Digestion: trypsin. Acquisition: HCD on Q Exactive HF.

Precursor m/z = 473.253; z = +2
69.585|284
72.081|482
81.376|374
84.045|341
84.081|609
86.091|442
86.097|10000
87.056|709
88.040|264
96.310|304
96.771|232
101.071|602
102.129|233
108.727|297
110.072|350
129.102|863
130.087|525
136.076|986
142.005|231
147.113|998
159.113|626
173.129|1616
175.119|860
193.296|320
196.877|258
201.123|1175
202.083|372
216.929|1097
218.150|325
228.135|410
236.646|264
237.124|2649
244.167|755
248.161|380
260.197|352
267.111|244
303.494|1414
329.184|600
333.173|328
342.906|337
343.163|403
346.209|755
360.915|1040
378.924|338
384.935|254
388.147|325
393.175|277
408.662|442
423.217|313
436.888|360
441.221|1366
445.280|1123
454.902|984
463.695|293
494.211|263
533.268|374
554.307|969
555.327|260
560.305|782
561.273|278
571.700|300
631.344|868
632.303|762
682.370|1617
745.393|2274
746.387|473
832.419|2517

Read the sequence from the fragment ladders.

The 2+ precursor ion, m/z 473.253, has neutral mass 944.491 Da.

y ions, from the C-terminus, starting at water plus a proton (19.018):
y1 147.113: +128.095 = K
y2 218.150: +71.037 = A
y3 346.209: +128.059 = Q
y4 445.280: +99.071 = V
y5 560.305: +115.025 = D
y6 631.344: +71.039 = A
y7 745.393: +114.049 = N
y8 832.419: +87.026 = S
What is left from the last y ion to MH+: 113.08 = L/I

Peptide matched to the spectrum: ISNADVQAK, computed mass 944.493 Da. The ladders do not distinguish L from I.

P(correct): 99%
Fragment annotation: V immonium at 72.081 | Q-NH3 immonium at 84.045 | K-NH3 immonium at 84.081 | L/I immonium at 86.097 | N immonium at 87.056 | D immonium at 88.040 | Q immonium at 101.071 | y1-H2O at 129.102 | y1-NH3 at 130.087 | y1 at 147.113 | a2 at 173.129 | b2 at 201.123 | int(SN) at 202.083 | y2 at 218.150 | int(VQ) at 228.135 | y3-NH3 at 329.184 | int(DVQ) at 343.163 | y3 at 346.209 | int(SNAD) at 388.147 | y4 at 445.280 | y5 at 560.305 | y6 at 631.344 | y7 at 745.393 | y8 at 832.419